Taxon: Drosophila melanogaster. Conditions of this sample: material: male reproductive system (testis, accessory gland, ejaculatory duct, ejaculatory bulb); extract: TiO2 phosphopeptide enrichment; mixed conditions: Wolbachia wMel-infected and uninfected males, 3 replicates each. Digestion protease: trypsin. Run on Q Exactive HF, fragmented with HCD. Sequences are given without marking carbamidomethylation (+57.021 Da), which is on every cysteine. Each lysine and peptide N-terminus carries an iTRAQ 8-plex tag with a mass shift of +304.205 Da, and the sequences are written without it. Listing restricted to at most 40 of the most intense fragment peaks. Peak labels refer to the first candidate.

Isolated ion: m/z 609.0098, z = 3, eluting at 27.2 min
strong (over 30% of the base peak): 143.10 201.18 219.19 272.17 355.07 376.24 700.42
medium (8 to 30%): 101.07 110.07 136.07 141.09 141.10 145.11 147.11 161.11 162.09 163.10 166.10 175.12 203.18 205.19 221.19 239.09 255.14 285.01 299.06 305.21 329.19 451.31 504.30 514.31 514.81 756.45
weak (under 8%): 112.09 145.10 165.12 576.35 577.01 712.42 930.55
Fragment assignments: 175.12 -> y1 +R | 272.17 -> y2 +P | 930.55 -> y5 +PKE | 514.31 -> y6^2 +P | 376.24 -> b1 +A | 504.30 -> b2 +Q | 255.14 -> y2-NH3 | 700.42 -> b4-H3PO4 | 576.35 -> parent-H3PO4^3 | 756.45 -> int. PPKE | 101.07 -> imm. Q | 112.09 -> imm. R-NH3 | 305.21 -> cleaved tag | 514.81 -> y6^2 M+1
Top candidate: AQLT(ph)PPKEPR - 99%
Calculated monoisotopic mass: 1824.0120 Da
Mass error: -2.4 ppm
Explained intensity: 39%
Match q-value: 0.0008
Observed mass: 1824.008 Da